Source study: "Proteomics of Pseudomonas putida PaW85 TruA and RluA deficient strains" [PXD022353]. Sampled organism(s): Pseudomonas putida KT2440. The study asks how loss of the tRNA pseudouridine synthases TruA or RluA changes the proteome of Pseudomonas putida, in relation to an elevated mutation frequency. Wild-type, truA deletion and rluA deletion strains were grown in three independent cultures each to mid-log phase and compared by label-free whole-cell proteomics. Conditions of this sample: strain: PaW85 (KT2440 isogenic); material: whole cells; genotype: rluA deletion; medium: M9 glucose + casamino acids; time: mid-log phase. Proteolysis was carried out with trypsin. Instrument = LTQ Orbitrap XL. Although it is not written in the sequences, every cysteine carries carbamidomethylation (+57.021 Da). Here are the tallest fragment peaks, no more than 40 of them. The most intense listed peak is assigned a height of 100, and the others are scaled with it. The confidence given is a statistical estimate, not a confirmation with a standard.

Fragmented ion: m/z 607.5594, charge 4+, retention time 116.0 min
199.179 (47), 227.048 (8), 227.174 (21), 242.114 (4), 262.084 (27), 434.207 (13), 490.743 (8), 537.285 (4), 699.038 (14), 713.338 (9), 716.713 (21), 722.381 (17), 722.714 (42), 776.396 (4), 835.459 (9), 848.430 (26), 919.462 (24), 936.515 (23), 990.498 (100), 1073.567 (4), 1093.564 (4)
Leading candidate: TCAASDRTGHALLHTLYQGNLK (90%)
PTMs: only the fixed ones
Molecular formula: C103H167N33O33S
Calculated mass: 2426.2125 Da
Precursor error: -1.6 ppm
Share of listed intensity explained: 33%
Bond coverage: 6 of 21
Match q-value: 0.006
Protein match: Succinate dehydrogenase flavoprotein subunit (sdhA, Q88FA7)
Measured neutral mass: 2426.208 Da
Peak annotations: b2+ = 262.084, y9++ = 537.285, y19+++ = 699.038, y6+ = 722.381, y20+++ = 722.714, y7+ = 835.459, y8+ = 936.515, y9+ = 1073.567